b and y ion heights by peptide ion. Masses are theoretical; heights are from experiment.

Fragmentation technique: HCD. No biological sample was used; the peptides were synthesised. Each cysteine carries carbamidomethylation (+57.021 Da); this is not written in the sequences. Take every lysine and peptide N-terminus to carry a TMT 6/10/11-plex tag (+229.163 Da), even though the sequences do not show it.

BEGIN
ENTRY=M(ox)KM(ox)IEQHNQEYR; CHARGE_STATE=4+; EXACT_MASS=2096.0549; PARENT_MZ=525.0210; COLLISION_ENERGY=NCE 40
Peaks
    (175.119, 44) "y1"
    (338.182, 40) "y2"
    (367.735, 15) "b2^2+"
    (423.696, 29) "y6^2+"
    (441.253, 8) "b3^2+"
    (467.225, 24) "y3"
    (487.726, 3) "y7^2+"
    (574.293, 4) "y11^3+"
    (595.283, 53) "y4"
    (626.346, 13) "b6^2+"
    (709.326, 100) "y5"
    (846.385, 31) "y6"
    (974.444, 8) "y7"
    (1103.486, 5) "y8"
END

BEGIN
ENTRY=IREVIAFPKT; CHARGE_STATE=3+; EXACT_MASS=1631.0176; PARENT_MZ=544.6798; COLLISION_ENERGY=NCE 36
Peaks
    (120.066, 2) "y1"
    (250.181, 6) "b2^2+"
    (287.692, 26) "y3^2+"
    (314.703, 17) "b3^2+"
    (343.254, 3) "b1"
    (361.226, 5) "y4^2+"
    (364.237, 13) "b4^2+"
    (420.779, 19) "b5^2+"
    (456.297, 48) "b6^2+"
    (477.323, 19) "y2"
    (499.355, 1) "b2"
    (529.832, 35) "b7^2+"
    (574.376, 100) "y3"
    (578.358, 4) "b8^2+"
    (628.398, 2) "b3"
    (645.393, 1) "y9^2+"
    (721.445, 14) "y4"
    (727.466, 5) "b4"
    (792.482, 10) "y5"
    (840.550, 6) "b5"
    (905.566, 2) "y6"
    (911.588, 16) "b6"
    (1058.656, 9) "b7"
END

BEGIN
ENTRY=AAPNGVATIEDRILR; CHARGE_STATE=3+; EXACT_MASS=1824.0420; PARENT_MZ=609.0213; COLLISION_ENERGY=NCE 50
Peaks
    (175.119, 41) "y1"
    (279.198, 8) "y4^2+"
    (288.203, 8) "y2"
    (301.207, 52) "b1"
    (336.711, 3) "y5^2+"
    (372.244, 100) "b2"
    (401.287, 16) "y3"
    (469.297, 2) "b3"
    (557.388, 4) "y4"
    (583.340, 19) "b4"
    (640.362, 37) "b5"
    (672.415, 1) "y5"
    (727.410, 1) "y13^2+"
    (739.430, 6) "b6"
    (810.467, 2) "b7"
    (911.515, 1) "b8"
    (1086.627, 1) "y9"
END

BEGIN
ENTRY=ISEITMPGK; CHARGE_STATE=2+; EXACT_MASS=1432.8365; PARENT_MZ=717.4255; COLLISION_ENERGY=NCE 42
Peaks
    (343.254, 39) "b1"
    (376.276, 35) "y1"
    (430.286, 18) "b2"
    (433.297, 9) "y2"
    (530.350, 100) "y3"
    (559.329, 51) "b3"
    (661.390, 16) "y4"
    (672.413, 23) "b4"
    (762.438, 11) "y5"
    (773.461, 28) "b5"
    (875.522, 5) "y6"
    (904.501, 9) "b6"
    (1091.597, 6) "y8"
END

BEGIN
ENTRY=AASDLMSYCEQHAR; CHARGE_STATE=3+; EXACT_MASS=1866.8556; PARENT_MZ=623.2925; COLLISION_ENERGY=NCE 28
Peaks
    (175.119, 11) "y1"
    (192.111, 3) "y3^2+"
    (246.156, 15) "y2"
    (372.244, 3) "b2"
    (383.215, 17) "y3"
    (400.677, 19) "y6^2+"
    (459.276, 2) "b3"
    (482.209, 21) "y7^2+"
    (511.274, 16) "y4"
    (525.725, 26) "y8^2+"
    (574.303, 68) "b4"
    (591.245, 10) "y9^2+"
    (640.316, 26) "y5"
    (647.787, 4) "y10^2+"
    (687.387, 100) "b5"
    (784.335, 1) "y13^2+"
    (800.347, 49) "y6"
    (811.861, 5) "b12^2+"
    (818.428, 29) "b6"
    (847.379, 3) "b13^2+"
    (905.460, 22) "b7"
    (963.410, 24) "y7"
    (1050.442, 37) "y8"
    (1068.523, 5) "b8"
    (1181.483, 6) "y9"
    (1228.554, 1) "b9"
END

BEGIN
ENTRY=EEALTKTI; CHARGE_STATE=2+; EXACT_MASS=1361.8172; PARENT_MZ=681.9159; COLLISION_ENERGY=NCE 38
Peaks
    (233.150, 2) "y2"
    (359.213, 90) "b1"
    (488.255, 100) "b2"
    (559.292, 87) "b3"
    (565.845, 65) "b6^2+"
    (590.407, 40) "y3"
    (616.369, 62) "b7^2+"
    (672.377, 87) "b4"
    (691.455, 68) "y4"
    (773.424, 42) "b5"
    (804.539, 30) "y5"
    (875.576, 47) "y6"
    (1004.619, 38) "y7"
END